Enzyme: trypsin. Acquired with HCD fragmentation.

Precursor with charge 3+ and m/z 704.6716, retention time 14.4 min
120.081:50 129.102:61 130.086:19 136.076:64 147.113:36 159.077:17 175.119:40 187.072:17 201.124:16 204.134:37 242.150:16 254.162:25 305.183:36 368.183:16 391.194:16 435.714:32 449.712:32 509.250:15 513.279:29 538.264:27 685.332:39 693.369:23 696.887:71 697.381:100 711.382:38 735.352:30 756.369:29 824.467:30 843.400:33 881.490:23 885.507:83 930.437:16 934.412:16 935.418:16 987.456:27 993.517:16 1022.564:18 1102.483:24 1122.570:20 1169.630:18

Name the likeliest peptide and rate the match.
* RVQEPTLGEDGSSAFFSER | secure, 99%

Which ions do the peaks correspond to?
175.12 y1 +R | 391.19 y3 +SE | 538.26 y4 +F | 685.33 y5 +F | 756.37 y6 +A | 843.40 y7 +S | 930.44 y8 +S | 987.46 y9 +G | 1102.48 y10 +D | 513.28 b4 | 711.38 b6 +PT | 824.47 b7 +L | 881.49 b8 +G | 120.08 b2-17(2+) | 693.37 b6-18